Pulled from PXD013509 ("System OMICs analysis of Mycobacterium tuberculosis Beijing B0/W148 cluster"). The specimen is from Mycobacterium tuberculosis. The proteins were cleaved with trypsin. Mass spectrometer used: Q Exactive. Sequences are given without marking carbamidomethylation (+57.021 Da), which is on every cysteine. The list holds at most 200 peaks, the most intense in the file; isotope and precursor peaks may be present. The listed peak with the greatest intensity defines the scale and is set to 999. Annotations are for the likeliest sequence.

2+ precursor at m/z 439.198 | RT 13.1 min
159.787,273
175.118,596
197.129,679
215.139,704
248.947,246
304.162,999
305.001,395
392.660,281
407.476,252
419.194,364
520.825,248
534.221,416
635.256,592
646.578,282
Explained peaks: y2 304.162; a2 215.139; y1 175.118; y5 635.256; y4 534.221; y3 419.194
Assignment: ELTDDER (0.99)
Formula: C34H56N10O17
Calculated mass: 876.3825 Da
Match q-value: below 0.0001
Neutral mass: 876.381 Da
Residues the ladder does not order: E1-L2